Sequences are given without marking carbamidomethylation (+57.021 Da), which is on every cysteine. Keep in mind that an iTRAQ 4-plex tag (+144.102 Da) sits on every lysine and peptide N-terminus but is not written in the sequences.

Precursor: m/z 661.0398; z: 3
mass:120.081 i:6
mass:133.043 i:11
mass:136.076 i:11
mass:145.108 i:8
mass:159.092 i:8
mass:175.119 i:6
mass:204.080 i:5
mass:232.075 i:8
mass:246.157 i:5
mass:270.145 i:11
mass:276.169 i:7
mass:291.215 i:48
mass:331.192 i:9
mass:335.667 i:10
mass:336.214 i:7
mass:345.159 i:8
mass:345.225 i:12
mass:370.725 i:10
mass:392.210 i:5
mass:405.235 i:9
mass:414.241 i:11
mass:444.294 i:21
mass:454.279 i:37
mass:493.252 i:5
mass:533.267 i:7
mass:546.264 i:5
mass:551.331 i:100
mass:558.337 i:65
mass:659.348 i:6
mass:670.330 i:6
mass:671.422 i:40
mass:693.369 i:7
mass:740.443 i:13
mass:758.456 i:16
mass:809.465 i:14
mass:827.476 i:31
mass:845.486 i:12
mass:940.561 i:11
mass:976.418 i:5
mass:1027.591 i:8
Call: TVVNISSLCALQPYK 99%
Molecular formula: C83[13C]6H149N21[15N]2O25S | Calculated mass: 1980.0958 Da | Error: +0.9 ppm | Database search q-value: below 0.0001 | From protein: Sepiapterin reductase (Spr, Q64105) | Location: 152-166 | Species: Mus musculus | Stretches of unproven order: L8-Q12
Peaks accounted for: 133.043 (immonium C(cam)), 136.076 (immonium Y), 145.108 (tag ion), 204.080 (internal CA-CO), 232.075 (internal CA), 246.157 (b1), 276.169 (y3²⁺), 291.215 (y1), 345.159 (internal LCA), 345.225 (b2), 444.294 (b3), 454.279 (y2), 551.331 (y3), 558.337 (b4), 671.422 (b5), 740.443 (b6-H2O), 758.456 (b6), 827.476 (b7-H2O), 845.486 (b7), 940.561 (b8-H2O)

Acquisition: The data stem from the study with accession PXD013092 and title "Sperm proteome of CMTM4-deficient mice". Sample source (organism): Mus musculus. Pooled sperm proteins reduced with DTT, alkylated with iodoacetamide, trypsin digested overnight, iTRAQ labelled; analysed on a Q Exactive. The sample: material: sperm; itraq mix: Cmtm4 knockout and wild type. Digestion: trypsin. Instrument | Q Exactive.